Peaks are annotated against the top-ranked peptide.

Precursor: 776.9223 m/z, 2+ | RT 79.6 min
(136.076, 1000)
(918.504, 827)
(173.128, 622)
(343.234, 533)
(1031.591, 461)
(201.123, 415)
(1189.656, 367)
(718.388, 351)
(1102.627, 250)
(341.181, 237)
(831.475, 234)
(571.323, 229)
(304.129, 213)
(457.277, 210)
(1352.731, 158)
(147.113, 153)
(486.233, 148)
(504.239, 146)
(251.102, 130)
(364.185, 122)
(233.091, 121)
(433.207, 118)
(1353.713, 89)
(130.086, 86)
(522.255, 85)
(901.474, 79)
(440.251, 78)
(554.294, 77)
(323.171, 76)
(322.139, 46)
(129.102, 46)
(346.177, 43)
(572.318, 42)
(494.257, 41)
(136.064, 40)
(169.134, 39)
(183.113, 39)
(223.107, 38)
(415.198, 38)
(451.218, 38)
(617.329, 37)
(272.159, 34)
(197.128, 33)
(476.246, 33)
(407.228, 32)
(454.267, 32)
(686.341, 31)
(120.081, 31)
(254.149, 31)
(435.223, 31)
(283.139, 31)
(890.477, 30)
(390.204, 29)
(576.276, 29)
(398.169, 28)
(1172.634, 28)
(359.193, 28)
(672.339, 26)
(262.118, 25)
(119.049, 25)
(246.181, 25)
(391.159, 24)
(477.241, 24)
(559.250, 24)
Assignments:
- F immonium, 120.081
- y1-H2O, 129.102
- y1-NH3, 130.086
- Y immonium, 136.076
- y1, 147.113
- internal PV-CO, 169.134
- a2, 173.128
- b2-H2O, 183.113
- internal PV, 197.128
- b2, 201.123
- internal YS-CO, 223.107
- internal YS-H2O, 233.091
- y2, 246.181
- internal YS, 251.102
- internal SAI-H2O, 254.149
- internal FN, 262.118
- internal SAI, 272.159
- internal YSA-H2O, 304.129
- internal YSA, 322.139
- y3, 343.234
- b3-H2O, 346.177
- internal SAIS, 359.193
- b3, 364.185
- b4-H2O, 433.207
- internal LYSA, 435.223
- y4-NH3, 440.251
- b4, 451.218
- y4, 457.277
- a5, 494.257
- b5, 522.255
- y5-NH3, 554.294
- y5, 571.323
- b6-H2O, 617.329
- y6, 718.388
- y7, 831.475
- y8-NH3, 901.474
- y8, 918.504
- y9, 1031.591
- y10, 1102.627
- y11-NH3, 1172.634
- y11, 1189.656
- y12, 1352.731
ID: SLYSAISLFNNPVK - near certain, 99%
Modified residues: none
Calculated monoisotopic mass: 1551.8297 Da
Precursor mass error: +0.2 ppm
Share of listed intensity explained: 86%
Bond coverage: 12 of 13
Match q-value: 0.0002
From protein: Asporin (ASPN, Q9BXN1)
Location: 342-355

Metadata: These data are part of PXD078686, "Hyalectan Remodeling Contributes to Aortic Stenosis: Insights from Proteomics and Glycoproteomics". Source species: Homo sapiens. Protease for the digest: trypsin. Acquisition details: instrument Q Exactive HF, fragmentation HCD.